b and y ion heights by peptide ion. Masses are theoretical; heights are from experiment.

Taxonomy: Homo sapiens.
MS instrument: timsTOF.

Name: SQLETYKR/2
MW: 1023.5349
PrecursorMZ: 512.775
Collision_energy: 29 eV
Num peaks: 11
216.098 157 b2+
303.214 153 y2+
329.182 110 b3+
458.225 126 b4+
466.277 94 y3+
559.272 107 b5+
567.325 462 y4+
696.367 505 y5+
809.452 999 y6+
850.430 107 b7+
937.510 75 y7+

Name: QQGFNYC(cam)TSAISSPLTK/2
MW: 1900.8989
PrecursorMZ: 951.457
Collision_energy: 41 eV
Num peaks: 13
458.297 941 y4+
461.214 534 b4+
545.329 727 y5+
632.361 630 y6+
745.445 805 y7+
816.483 475 y8+
903.515 786 y9+
999.399 815 b8+
1004.562 650 y10+
1164.593 747 y11+
1270.552 999 b11+
1444.616 485 b13+
1654.753 475 b15+

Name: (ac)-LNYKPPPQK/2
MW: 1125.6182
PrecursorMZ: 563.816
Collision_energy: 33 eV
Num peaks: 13
270.145 176 b2+
275.171 215 y2+
372.224 274 y3+
433.208 147 b3+
469.277 354 y4+
561.303 103 b4+
566.330 999 y5+
658.356 249 b5+
694.425 230 y6+
755.409 173 b6+
857.488 195 y7+
971.531 151 y8+
980.520 164 b8+

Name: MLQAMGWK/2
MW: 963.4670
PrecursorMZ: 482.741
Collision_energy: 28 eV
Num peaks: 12
245.132 193 b2+
333.192 69 y2+
373.190 73 b3+
390.214 189 y3+
444.228 228 b4+
521.254 228 y4+
575.268 136 b5+
592.291 999 y5+
632.289 69 b6+
720.350 467 y6+
818.369 146 b7+
833.434 338 y7+

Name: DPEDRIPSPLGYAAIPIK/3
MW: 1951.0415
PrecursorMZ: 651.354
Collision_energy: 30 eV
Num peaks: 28
342.130 226 b3+
357.250 414 y3+
388.239 360 y7++
412.201 424 b7++
455.717 446 b8++
470.334 311 y4+
504.243 714 b9++
521.818 650 y10++
541.371 548 y5+
560.785 473 b10++
589.296 575 b11++
612.408 709 y6+
613.258 210 b5+
613.861 575 y12++
670.403 435 y13++
670.828 999 b12++
706.346 510 b13++
726.342 489 b6+
775.471 494 y7+
805.967 435 y15++
832.493 247 y8+
870.488 559 y16++
910.427 790 b8+
945.577 758 y9+
1042.630 360 y10+
1120.563 199 b10+
1129.662 381 y11+
1177.585 199 b11+

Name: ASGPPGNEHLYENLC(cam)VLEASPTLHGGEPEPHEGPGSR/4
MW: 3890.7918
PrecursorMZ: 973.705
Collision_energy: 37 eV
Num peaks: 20
418.704 302 y8++
531.752 469 y10++
683.805 418 b13++
740.347 609 b14++
820.362 205 b15++
836.401 251 y8+
869.896 121 b16++
877.416 753 y17++
920.932 767 y18++
926.438 604 b17++
956.451 460 y19++
990.960 999 b18++
1020.972 543 y20++
1026.478 358 b19++
1069.994 335 b20++
1077.514 186 y21++
1127.048 349 y22++
1305.582 223 y13+
1322.627 256 b25++
1366.602 209 b13+

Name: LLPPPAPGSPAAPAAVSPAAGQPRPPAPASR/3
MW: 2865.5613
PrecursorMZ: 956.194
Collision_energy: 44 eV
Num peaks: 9
324.228 852 b3+
589.371 637 b6+
686.424 578 b7+
899.490 646 y19++
1019.053 353 y22++
1139.606 901 y25++
1175.125 450 y26++
1223.651 999 y27++
1272.177 891 y28++

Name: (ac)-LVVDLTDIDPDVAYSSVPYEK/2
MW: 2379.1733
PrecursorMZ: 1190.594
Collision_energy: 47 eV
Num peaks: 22
255.170 830 b2+
276.155 639 y2+
354.239 491 b3+
469.266 399 b4+
536.271 999 y4+
582.350 431 b5+
635.340 273 y5+
683.397 136 b6+
798.424 546 b7+
809.404 366 y7+
911.508 366 b8+
972.467 289 y8+
1026.535 317 b9+
1043.504 322 y9+
1123.588 126 b10+
1142.573 257 y10+
1337.683 311 b12+
1354.652 415 y12+
1408.721 180 b13+
1469.679 295 y13+
1658.816 246 b15+
1697.791 371 y15+

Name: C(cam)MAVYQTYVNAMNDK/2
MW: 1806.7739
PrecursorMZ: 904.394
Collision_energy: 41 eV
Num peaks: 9
363.116 999 b3+
462.184 930 b4+
578.260 460 y5+
692.303 656 y6+
791.372 500 y7+
1055.483 646 y9+
1346.604 284 y11+
1445.673 666 y12+
1516.710 813 y13+

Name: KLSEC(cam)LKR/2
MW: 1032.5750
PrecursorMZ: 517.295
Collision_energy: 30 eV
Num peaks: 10
242.186 189 b2+
303.214 74 y2+
416.298 162 y3+
458.261 179 b4+
576.329 282 y4+
705.371 143 y5+
731.376 250 b6+
792.403 999 y6+
859.471 78 b7+
905.487 343 y7+

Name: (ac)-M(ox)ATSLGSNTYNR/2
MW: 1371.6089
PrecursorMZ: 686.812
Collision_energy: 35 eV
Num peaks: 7
553.273 686 y4+
562.254 849 b5+
619.276 768 b6+
667.316 999 y5+
706.308 523 b7+
754.348 625 y6+
1112.533 449 y10+

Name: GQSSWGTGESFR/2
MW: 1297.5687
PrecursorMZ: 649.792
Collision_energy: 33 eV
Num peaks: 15
273.119 60 b3+
322.187 63 y2+
360.151 91 b4+
409.219 201 y3+
538.262 75 y4+
546.231 60 b5+
595.283 140 y5+
603.252 107 b6+
696.331 257 y6+
704.300 62 b7+
753.353 999 y7+
939.432 190 y8+
977.396 35 b10+
1026.464 158 y9+
1113.496 352 y10+

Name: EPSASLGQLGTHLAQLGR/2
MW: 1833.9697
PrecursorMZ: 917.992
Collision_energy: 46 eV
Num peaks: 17
232.140 999 y2+
472.204 582 b5+
473.283 565 y4+
544.320 321 y5+
585.288 730 b6+
657.404 981 y6+
770.368 287 b8+
794.463 321 y7+
883.452 339 b9+
895.511 704 y8+
952.532 443 y9+
1041.521 295 b11+
1065.616 469 y10+
1178.580 217 b12+
1250.696 426 y12+
1450.812 365 y14+
1603.844 243 b16+

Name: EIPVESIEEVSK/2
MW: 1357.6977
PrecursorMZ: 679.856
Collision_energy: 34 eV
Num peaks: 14
234.145 607 y2+
243.134 594 b2+
333.213 752 y3+
340.187 474 b3+
439.255 607 b4+
462.256 468 y4+
568.298 594 b5+
591.298 689 y5+
655.330 152 b6+
704.383 329 y6+
791.415 797 y7+
920.457 980 y8+
1019.526 303 y9+
1116.578 999 y10+